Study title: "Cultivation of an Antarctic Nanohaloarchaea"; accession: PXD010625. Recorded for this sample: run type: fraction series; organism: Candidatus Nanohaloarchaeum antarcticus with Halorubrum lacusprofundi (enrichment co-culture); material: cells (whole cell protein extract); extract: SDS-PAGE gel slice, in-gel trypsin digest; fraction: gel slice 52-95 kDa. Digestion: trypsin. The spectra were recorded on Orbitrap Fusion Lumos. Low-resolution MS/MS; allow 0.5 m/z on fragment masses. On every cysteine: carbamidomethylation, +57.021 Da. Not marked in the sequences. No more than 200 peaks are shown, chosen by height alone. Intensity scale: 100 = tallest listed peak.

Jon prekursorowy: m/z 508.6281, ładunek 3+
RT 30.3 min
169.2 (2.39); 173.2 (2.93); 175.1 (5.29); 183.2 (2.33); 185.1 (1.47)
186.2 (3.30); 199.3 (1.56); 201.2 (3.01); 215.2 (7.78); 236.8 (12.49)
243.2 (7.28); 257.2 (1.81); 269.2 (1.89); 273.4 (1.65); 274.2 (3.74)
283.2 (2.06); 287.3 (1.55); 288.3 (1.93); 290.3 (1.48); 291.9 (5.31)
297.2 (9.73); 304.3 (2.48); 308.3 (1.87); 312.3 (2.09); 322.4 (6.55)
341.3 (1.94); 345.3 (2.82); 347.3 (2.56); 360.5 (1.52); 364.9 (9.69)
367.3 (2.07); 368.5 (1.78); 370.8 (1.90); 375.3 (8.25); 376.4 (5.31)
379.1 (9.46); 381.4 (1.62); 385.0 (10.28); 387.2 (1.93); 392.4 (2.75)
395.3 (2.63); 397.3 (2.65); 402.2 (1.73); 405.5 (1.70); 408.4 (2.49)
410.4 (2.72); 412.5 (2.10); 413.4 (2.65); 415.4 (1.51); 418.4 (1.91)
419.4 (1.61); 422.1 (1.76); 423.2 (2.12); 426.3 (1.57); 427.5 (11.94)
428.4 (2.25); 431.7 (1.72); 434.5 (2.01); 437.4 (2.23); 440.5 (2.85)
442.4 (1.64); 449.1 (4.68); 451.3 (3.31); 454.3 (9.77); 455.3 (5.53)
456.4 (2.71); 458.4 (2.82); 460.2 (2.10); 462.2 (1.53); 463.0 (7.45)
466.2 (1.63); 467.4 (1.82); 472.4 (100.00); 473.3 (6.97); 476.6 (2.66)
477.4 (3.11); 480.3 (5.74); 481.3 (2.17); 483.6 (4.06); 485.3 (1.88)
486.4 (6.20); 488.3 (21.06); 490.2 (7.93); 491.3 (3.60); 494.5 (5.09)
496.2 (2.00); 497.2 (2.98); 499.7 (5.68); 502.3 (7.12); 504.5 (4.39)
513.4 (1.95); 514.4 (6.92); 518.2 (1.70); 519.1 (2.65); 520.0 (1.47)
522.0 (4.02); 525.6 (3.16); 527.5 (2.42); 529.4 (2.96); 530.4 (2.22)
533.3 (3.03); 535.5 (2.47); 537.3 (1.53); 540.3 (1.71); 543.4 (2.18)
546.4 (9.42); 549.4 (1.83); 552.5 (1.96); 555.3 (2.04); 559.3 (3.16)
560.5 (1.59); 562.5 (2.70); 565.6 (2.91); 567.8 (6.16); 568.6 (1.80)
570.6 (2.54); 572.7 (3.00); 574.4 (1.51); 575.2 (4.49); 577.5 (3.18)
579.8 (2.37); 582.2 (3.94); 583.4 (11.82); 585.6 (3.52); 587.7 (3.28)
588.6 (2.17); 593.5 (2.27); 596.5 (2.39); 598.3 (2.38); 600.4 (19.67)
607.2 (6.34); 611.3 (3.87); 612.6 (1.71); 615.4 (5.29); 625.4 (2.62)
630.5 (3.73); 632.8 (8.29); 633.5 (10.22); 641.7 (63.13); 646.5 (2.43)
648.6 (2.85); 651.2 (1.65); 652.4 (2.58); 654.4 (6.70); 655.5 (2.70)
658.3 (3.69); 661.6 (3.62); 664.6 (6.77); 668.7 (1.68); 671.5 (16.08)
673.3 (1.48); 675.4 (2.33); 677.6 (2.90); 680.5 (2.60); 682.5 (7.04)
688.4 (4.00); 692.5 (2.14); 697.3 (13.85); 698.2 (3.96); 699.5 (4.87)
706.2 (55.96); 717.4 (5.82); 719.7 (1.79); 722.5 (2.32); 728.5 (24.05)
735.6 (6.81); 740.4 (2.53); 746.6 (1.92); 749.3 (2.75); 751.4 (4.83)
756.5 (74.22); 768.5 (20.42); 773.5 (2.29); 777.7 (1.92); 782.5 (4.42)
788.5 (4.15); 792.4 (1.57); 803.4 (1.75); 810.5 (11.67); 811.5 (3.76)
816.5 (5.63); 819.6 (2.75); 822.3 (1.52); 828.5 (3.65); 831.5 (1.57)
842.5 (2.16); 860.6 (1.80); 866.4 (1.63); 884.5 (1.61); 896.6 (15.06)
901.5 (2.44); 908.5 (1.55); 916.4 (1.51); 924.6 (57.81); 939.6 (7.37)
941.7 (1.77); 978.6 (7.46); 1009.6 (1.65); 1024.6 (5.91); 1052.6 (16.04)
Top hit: IEFRPIPAQPTVR (prob. 0.99)
Modified residues: none
Monoisotopic mass: 1522.8620 Da
Precursor error: +0.3 ppm
Share of listed intensity explained: 45%
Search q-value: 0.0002
Measured neutral mass: 1522.862 Da
Order not shown by the fragments: F3-R4, P5-I6, V12-R13
Explained peaks: {"215.2": "a2", "236.8": "y4++", "243.2": "b2", "274.2": "y2", "375.3": "y3", "379.1": "b6++ or y10+++", "385.0": "y7++", "427.5": "b7++", "472.4": "y4", "473.3": "y4 isotope", "546.4": "b4", "583.4": "y5-NH3", "600.4": "y5", "641.7": "y11++", "671.5": "y6", "706.2": "y12++", "756.5": "b6", "768.5": "y7", "924.6": "b8", "978.6": "y9", "1052.6": "b9"}